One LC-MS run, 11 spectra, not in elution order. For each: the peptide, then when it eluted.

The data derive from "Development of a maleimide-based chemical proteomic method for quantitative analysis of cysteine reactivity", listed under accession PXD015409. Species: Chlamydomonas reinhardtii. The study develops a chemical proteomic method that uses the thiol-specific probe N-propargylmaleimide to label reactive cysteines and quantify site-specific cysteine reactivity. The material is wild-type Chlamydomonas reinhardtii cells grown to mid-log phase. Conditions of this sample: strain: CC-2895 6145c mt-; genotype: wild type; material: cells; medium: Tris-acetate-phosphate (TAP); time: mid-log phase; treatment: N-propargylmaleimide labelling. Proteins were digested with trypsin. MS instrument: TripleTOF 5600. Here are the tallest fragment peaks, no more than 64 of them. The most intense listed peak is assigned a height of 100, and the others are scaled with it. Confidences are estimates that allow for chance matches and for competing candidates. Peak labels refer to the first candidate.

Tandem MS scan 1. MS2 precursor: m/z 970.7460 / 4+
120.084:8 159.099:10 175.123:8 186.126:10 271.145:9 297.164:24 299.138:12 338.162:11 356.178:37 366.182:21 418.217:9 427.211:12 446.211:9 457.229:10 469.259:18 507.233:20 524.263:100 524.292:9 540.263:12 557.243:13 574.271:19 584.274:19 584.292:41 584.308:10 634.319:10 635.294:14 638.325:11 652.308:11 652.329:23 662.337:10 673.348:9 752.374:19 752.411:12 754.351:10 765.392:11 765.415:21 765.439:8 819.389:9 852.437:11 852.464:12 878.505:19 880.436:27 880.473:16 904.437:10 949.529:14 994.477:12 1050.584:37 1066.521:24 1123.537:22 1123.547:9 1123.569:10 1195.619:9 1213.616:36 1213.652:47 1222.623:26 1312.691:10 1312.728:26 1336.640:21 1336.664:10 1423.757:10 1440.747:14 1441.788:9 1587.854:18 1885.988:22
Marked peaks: 524.263 -> y4, 356.178 -> b3, 1050.584 -> y9, 1213.616 -> y10, 880.436 -> b8, 1222.623 -> b11, 1066.521 -> b9, 1885.988 -> y16, 1123.537 -> b10, 366.182 -> HLD internal, 1336.640 -> b12, 507.233 -> y4-NH3, 584.274 -> b5, 878.505 -> y7, 752.374 -> b7, 469.259 -> b4, 1587.854 -> y13, 949.529 -> y8, 635.294 -> y5-NH3, 1440.747 -> y12, 427.211 -> y3, 540.263 -> PAQWG internal, 299.138 -> PSN internal, 852.437 -> a8, 652.308 -> y5, 338.162 -> b3-H2O, 765.392 -> y6, 634.319 -> y5-H2O, 1312.691 -> y11, 1423.757 -> y12-NH3, 1195.619 -> y10-H2O, 120.084 -> imm. F, 175.123 -> y1
Possible sequences: {"AFHLDPAQWGVNVQSLSGSPSNFQVYTALLQPHDR": 0.99}
RT (min): 88.2

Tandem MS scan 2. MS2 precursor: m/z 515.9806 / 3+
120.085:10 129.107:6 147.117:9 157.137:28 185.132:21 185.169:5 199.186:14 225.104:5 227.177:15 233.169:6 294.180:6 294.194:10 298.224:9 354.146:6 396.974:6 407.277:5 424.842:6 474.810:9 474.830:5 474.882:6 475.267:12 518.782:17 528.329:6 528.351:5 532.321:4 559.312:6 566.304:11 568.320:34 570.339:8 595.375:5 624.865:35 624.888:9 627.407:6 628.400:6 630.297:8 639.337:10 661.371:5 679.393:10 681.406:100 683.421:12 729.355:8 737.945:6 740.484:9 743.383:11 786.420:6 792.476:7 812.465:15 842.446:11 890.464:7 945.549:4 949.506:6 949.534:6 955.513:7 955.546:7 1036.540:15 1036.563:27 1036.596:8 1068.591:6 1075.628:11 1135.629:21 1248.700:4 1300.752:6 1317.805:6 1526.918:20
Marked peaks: 681.406 -> y11 2+, 624.865 -> y10 2+, 568.320 -> y9 2+, 157.137 -> a2, 185.132 -> b2, 1135.629 -> y9, 518.782 -> y8 2+, 1036.540 -> y8, 227.177 -> LL internal, 812.465 -> y6, 475.267 -> y7 2+, 683.421 -> y5, 120.085 -> imm. F, 147.117 -> y1, 570.339 -> y4, 737.945 -> y12 2+, 949.506 -> y7, 559.312 -> y9-H2O 2+, 294.180 -> y2, 354.146 -> SHE internal, 407.277 -> y3, 1248.700 -> y10
Possible sequences: {"ALLLVSHELYLFK": 0.99}
RT (min): 77.8

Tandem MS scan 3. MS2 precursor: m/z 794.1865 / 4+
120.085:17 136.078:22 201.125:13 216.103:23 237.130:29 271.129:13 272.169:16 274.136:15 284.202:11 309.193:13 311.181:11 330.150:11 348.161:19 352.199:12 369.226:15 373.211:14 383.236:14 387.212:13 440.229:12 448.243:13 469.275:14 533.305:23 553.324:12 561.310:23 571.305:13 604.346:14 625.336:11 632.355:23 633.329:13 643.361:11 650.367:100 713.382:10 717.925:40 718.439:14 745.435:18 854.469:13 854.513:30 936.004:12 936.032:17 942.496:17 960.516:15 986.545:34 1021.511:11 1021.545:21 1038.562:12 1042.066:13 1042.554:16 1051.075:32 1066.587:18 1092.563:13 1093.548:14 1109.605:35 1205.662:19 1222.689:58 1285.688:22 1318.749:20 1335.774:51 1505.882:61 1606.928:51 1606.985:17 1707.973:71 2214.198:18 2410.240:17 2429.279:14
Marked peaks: 650.367 -> y6, 1707.973 -> y16, 1505.882 -> y14, 1222.689 -> y11, 1335.774 -> y12, 1606.928 -> y15, 717.925 -> y13 2+, 1109.605 -> y10, 986.545 -> y18 2+, 1051.075 -> y19 2+, 561.310 -> b6, 632.355 -> y6-H2O, 136.078 -> imm. Y, 1285.688 -> b13-H2O, 1318.749 -> y12-NH3, 1205.662 -> y11-NH3, 2214.198 -> y20, 745.435 -> b8, 942.496 -> b10-H2O, 272.169 -> y2, 1042.554 -> y19-NH3 2+, 369.226 -> y3, 960.516 -> b10, 2429.279 -> y22, 373.211 -> TTAV internal, 201.125 -> IS internal, 1092.563 -> y10-NH3, 633.329 -> y6-NH3, 387.212 -> b4-H2O, 854.469 -> y16 2+, 1042.066 -> y19-H2O 2+, 1038.562 -> y9, 553.324 -> y5, 352.199 -> y3-NH3, 936.004 -> y17 2+, 284.202 -> VAL internal, 1021.511 -> y9-NH3
Possible sequences: {"FGISGVALSQLETYTTAVLLATMRPPSPPR": 0.99}
RT (min): 99.9

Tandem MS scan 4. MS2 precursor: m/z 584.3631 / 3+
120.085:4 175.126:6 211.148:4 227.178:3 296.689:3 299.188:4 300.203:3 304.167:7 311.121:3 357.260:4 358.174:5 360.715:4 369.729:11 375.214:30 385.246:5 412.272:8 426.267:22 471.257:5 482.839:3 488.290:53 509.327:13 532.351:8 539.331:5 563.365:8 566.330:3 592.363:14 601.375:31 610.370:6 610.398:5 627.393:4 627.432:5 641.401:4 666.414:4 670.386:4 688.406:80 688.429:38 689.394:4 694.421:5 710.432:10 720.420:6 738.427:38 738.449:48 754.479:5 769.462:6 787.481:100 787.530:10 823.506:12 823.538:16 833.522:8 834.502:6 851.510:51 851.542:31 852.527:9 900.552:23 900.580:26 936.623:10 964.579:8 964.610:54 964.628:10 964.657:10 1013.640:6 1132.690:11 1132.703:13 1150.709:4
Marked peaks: 787.481 -> y7, 688.406 -> y6, 488.290 -> y4, 851.510 -> b8, 738.427 -> b7, 601.375 -> y5, 900.552 -> y8, 426.267 -> b8 2+, 592.363 -> b6-H2O, 509.327 -> b5, 1132.690 -> b11-H2O, 833.522 -> b8-H2O, 532.351 -> b10 2+, 964.579 -> b9, 304.167 -> y2, 720.420 -> b7-H2O, 1013.640 -> y9, 834.502 -> b8-NH3, 769.462 -> y7-H2O, 610.370 -> b6, 385.246 -> SLLA internal, 358.174 -> y3-NH3, 471.257 -> y4-NH3, 299.188 -> b3, 1150.709 -> b11, 211.148 -> PL internal, 360.715 -> b7-H2O 2+, 670.386 -> y6-H2O, 227.178 -> LL internal, 296.689 -> b6-H2O 2+
Possible sequences: {"AARPLTQLLVSLLAER": 0.99}
RT (min): 92.2

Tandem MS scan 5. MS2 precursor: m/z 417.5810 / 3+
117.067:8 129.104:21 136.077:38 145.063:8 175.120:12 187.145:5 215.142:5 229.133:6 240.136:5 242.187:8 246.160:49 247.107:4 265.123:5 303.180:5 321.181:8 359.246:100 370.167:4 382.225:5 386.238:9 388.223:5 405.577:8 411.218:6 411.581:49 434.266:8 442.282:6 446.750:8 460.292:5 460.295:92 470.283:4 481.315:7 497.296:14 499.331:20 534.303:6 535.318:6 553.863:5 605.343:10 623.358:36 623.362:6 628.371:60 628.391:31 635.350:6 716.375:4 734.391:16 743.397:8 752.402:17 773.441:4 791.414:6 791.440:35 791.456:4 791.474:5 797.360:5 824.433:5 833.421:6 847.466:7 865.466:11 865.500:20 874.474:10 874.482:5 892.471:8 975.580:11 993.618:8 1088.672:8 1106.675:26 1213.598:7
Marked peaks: 359.246 -> y3, 628.371 -> b6, 411.581 -> parent-H2O 3+, 246.160 -> y2, 136.077 -> imm. Y, 623.358 -> y5, 791.440 -> b7, 1106.675 -> y9, 499.331 -> b5, 752.402 -> y6, 734.391 -> y6-H2O, 497.296 -> y8 2+, 175.120 -> y1, 975.580 -> y8-H2O, 865.466 -> y7, 874.474 -> b8-H2O, 605.343 -> y5-H2O, 386.238 -> b4, 145.063 -> b2, 892.471 -> b8, 117.067 -> a2, 242.187 -> IK internal, 446.750 -> b8 2+, 1088.672 -> y9-H2O, 847.466 -> y7-H2O, 481.315 -> b5-H2O, 442.282 -> y4-H2O, 229.133 -> y2-NH3, 215.142 -> TL internal, 265.123 -> YT internal, 303.180 -> y5-H2O 2+, 187.145 -> TL-CO internal, 460.292 -> y4, 240.136 -> b3-H2O, 773.441 -> b7-H2O
Possible sequences: {"GSIKIEYTLAR": 0.99}
RT (min): 50.0

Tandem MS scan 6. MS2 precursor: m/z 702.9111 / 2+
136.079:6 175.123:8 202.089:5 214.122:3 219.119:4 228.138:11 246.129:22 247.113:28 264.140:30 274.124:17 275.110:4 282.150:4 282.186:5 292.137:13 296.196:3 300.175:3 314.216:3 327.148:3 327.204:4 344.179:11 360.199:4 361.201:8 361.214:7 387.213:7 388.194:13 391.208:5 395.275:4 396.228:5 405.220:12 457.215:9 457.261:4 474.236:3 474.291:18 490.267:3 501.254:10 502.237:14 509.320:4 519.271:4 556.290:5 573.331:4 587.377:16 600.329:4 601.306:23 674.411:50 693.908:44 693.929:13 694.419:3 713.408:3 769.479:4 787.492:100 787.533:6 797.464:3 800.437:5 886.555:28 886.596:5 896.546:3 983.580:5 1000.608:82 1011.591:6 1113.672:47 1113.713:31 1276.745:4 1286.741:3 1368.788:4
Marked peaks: 787.492 -> y6, 1000.608 -> y8, 674.411 -> y5, 1113.672 -> y9, 693.908 -> parent-H2O 2+, 264.140 -> a2, 886.555 -> y7, 601.306 -> b5-NH3, 474.291 -> y3, 274.124 -> b2-H2O, 587.377 -> y4, 502.237 -> b4-NH3, 292.137 -> b2, 388.194 -> b3-NH3, 405.220 -> b3, 344.179 -> y2-NH3, 228.138 -> LN internal, 501.254 -> b4-H2O, 175.123 -> y1, 361.201 -> y2, 387.213 -> b3-H2O, 136.079 -> imm. Y, 800.437 -> b7-H2O, 983.580 -> y8-NH3, 275.110 -> b2-NH3, 1276.745 -> y10, 457.261 -> y3-NH3, 519.271 -> b4, 769.479 -> y6-H2O, 327.204 -> LNV internal, 600.329 -> b5-H2O, 300.175 -> IW internal, 214.122 -> NV internal, 713.408 -> b6-H2O
Possible sequences: {"QYLNVLSIIWR": 0.99}
RT (min): 95.6

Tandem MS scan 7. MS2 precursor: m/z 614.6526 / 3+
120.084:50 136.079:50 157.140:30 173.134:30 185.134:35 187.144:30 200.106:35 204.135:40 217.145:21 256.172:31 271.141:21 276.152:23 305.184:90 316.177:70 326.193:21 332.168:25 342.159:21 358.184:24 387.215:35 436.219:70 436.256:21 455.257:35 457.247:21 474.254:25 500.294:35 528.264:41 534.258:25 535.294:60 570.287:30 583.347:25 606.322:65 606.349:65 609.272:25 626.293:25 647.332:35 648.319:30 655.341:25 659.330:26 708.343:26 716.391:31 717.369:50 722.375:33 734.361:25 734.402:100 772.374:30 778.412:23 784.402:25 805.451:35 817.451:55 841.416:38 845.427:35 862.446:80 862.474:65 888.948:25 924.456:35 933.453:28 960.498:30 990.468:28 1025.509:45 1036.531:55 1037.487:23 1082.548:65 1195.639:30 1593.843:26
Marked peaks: 734.402 -> y7, 305.184 -> y3, 862.446 -> y9, 436.219 -> y4, 606.322 -> y6, 1082.548 -> y11, 535.294 -> y5, 817.451 -> b8, 136.079 -> imm. Y, 717.369 -> y7-NH3, 1025.509 -> y10, 204.135 -> y2, 500.294 -> b5, 647.332 -> b6, 845.427 -> y9-NH3, 716.391 -> y7-H2O, 1195.639 -> y12, 332.168 -> LAM[+15.9949] internal, 271.141 -> AQA internal
Possible sequences: {"LAMLAM[+15.9949]LGYGAQAVMTGK": 0.90, "LAM[+15.9949]LAMLGYGAQAVMTGK": 0.05}
RT (min): 80.6

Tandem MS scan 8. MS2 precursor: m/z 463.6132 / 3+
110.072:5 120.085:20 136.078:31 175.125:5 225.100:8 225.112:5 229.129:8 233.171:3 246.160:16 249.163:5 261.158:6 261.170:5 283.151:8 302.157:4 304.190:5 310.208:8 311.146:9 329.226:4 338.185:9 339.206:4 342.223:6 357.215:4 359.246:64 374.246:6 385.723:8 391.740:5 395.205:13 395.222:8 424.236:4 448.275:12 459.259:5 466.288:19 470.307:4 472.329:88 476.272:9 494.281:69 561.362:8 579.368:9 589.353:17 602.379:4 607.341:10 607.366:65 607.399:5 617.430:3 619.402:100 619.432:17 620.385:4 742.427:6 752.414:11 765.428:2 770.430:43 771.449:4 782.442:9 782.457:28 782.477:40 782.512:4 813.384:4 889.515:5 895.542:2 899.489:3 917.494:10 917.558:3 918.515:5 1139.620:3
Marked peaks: 619.402 -> y5, 472.329 -> y4, 494.281 -> b5, 607.366 -> b6, 359.246 -> y3, 770.430 -> b7, 136.078 -> imm. Y, 782.457 -> y6, 589.353 -> b6-H2O, 246.160 -> y2, 395.205 -> b4, 448.275 -> y7 2+, 752.414 -> b7-H2O, 917.494 -> b8, 338.185 -> b3, 476.272 -> b5-H2O, 579.368 -> a6, 385.723 -> b7 2+, 225.100 -> b2, 229.129 -> y2-NH3, 310.208 -> y5 2+, 342.223 -> y3-NH3, 742.427 -> a7, 374.246 -> FLL internal, 110.072 -> imm. H, 391.740 -> y6 2+, 304.190 -> b6 2+, 459.259 -> b8 2+, 357.215 -> SIGV internal, 602.379 -> y5-NH3, 899.489 -> b8-H2O, 765.428 -> y6-NH3, 895.542 -> y7
Possible sequences: {"HSIGVLYFLLAR": 0.99}
RT (min): 86.1

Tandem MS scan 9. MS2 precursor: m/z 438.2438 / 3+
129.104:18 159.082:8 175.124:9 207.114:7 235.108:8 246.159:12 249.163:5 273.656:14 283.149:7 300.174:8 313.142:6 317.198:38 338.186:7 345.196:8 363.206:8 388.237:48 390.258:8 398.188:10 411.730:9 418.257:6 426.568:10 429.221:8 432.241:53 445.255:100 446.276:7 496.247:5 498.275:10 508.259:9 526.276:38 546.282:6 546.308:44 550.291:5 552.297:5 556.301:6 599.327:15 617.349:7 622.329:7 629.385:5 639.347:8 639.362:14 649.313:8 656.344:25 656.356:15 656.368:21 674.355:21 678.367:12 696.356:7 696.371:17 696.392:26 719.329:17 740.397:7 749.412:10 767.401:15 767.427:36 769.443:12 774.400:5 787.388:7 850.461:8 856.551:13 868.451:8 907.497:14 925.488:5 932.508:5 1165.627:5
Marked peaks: 445.255 -> y5, 432.241 -> parent-H2O 3+, 388.237 -> y4, 546.308 -> y6, 317.198 -> y3, 526.276 -> b4, 656.344 -> y8-H2O, 674.355 -> y8, 696.371 -> b6, 767.401 -> b7, 599.327 -> y7-H2O, 273.656 -> y6 2+, 246.159 -> y2, 769.443 -> y9-H2O, 678.367 -> b6-H2O, 749.412 -> b7-H2O, 498.275 -> a4, 175.124 -> y1, 508.259 -> b4-H2O, 850.461 -> b8-H2O, 235.108 -> SF internal, 300.174 -> y3-NH3, 639.347 -> b5, 868.451 -> b8, 345.196 -> b3-H2O, 363.206 -> b3, 207.114 -> SF-CO internal, 622.329 -> b5-NH3, 617.349 -> y7, 925.488 -> b9, 932.508 -> y10-H2O
Possible sequences: {"KSFYLGATGAAAR": 0.99}
RT (min): 42.9

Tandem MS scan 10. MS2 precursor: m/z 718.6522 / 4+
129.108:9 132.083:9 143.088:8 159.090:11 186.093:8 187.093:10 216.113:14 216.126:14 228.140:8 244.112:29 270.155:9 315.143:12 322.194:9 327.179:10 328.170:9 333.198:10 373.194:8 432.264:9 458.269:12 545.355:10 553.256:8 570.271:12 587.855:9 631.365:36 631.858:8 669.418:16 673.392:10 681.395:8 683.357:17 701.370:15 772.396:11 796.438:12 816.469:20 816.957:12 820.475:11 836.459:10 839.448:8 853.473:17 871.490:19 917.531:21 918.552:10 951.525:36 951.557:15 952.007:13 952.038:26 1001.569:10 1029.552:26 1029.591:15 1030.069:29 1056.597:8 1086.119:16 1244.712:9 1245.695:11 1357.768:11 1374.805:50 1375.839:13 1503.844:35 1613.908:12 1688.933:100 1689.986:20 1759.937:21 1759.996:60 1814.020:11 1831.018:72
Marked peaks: 1688.933 -> y15, 1831.018 -> y17, 1374.805 -> y12, 631.365 -> y11 2+, 951.525 -> y18 2+, 1503.844 -> y13, 244.112 -> b2, 1029.552 -> y20 2+, 917.531 -> y8, 1759.937 -> y16, 816.469 -> y14 2+, 871.490 -> b9, 683.357 -> b7-H2O, 853.473 -> b9-H2O, 1086.119 -> y21 2+, 701.370 -> b7, 216.113 -> a2, 570.271 -> b6-H2O, 796.438 -> b8-H2O, 1613.908 -> y14-H2O, 820.475 -> y7, 159.090 -> imm. W, 1357.768 -> y12-NH3, 545.355 -> y5, 836.459 -> y15-NH3 2+, 333.198 -> y3, 587.855 -> y10 2+, 432.264 -> y4, 1244.712 -> y11-NH3, 373.194 -> PFQ internal, 1056.597 -> y9-NH3
Possible sequences: {"GWGTSVIIGVAAAGQEISTRPFQLVTGR": 0.99}
RT (min): 94.5

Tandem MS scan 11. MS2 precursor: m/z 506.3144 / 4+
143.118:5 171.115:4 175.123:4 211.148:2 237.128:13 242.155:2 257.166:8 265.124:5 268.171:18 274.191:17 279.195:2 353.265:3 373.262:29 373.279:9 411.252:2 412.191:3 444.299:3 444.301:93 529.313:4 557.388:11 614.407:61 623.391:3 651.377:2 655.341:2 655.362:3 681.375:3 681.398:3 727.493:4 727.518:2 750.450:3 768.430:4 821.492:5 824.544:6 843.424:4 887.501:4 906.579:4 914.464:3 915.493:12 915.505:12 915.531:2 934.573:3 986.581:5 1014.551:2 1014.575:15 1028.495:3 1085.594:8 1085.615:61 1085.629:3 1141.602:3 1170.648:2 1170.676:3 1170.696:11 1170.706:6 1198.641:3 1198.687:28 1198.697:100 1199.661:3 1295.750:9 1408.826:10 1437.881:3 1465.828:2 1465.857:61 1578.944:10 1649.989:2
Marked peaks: 614.407 -> y6, 373.262 -> y3, 1198.687 -> b10, 268.171 -> PLG internal, 274.191 -> y2, 237.128 -> a2, 915.493 -> b7, 557.388 -> y5, 1170.696 -> a10, 1578.944 -> b14, 1408.826 -> b12, 1295.750 -> b11, 257.166 -> y2-NH3, 1085.594 -> b9, 824.544 -> y8, 265.124 -> b2, 175.123 -> y1, 887.501 -> a7, 727.493 -> y7, 681.375 -> b5, 444.299 -> y4, 412.191 -> b3, 1014.551 -> b8, 1465.828 -> b13, 242.155 -> GIA internal, 1649.989 -> b15, 279.195 -> y5 2+
Possible sequences: {"TYFLRPHVAIPLGIAVVR": 0.99}
RT (min): 73.0